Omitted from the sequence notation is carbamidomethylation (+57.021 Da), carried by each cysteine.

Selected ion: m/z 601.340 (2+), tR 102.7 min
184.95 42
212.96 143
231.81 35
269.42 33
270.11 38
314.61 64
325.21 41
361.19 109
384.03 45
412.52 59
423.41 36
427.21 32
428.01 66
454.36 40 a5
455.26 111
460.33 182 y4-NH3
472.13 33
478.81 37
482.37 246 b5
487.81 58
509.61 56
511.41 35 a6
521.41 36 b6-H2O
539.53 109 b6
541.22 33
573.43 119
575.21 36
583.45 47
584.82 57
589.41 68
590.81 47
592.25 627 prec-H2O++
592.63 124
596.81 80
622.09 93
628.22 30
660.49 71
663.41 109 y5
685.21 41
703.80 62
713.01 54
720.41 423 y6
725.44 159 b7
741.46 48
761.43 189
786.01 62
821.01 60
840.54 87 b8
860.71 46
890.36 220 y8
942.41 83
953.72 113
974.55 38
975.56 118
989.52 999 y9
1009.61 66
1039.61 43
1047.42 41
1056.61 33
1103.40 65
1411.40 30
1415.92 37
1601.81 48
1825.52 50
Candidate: VLVGLGWDTNK
Match probability: 99%
Molecular formula: C55H88N14O16
Theoretical neutral mass: 1200.6503 Da
Taxon: Desulfonema magnum
Neutral mass: 1200.665 Da
Order taken from the database: V1-L2, G4-L5, T9-K11

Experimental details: organism=Desulfonema magnum str. Montpellier. Recorded for this sample: material: cells; medium: benzoate; extract: whole-cell lysate, in-solution tryptic digest (shotgun). Proteins were proteolysed with trypsin. For these measurements the instrument was Bruker Daltonics amaZon series. MS2 resolution: low (0.5 m/z tolerance).